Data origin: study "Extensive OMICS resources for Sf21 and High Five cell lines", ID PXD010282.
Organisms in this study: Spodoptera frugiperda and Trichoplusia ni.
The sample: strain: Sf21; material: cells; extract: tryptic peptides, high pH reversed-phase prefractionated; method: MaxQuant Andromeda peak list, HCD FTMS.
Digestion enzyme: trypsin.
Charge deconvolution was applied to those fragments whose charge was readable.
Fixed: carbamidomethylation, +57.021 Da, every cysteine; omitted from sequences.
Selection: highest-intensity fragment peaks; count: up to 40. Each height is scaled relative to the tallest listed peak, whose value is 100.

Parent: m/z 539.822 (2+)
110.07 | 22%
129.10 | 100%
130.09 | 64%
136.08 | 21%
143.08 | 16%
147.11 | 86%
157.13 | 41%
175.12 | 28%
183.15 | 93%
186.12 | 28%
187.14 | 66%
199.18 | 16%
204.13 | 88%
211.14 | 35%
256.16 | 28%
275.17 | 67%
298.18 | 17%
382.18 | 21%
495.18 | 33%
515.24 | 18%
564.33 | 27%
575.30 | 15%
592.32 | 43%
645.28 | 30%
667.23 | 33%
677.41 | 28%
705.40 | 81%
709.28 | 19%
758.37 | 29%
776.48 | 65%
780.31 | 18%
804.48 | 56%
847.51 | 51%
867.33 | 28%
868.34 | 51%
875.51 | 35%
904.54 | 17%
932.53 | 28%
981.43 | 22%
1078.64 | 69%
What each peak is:
147.11 y1
204.13 y2
275.17 y3
382.18 b3
592.32 b5
705.40 b6
804.48 b7
875.51 b8
932.53 b9
129.10 y1-H2O
130.09 y1-NH3
186.12 y2-H2O
575.30 b5-NH3
564.33 a5
677.41 a6
776.48 a7
847.51 a8
904.54 a9
1078.64 p
Leading candidate: [Gln->pyro-Glu]-QNRPILVAGK - 99%
Modified residues: cyclisation to pyroglutamate on the N-terminus
Matched intensity: 59%
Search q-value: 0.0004
Neutral mass: 1077.629 Da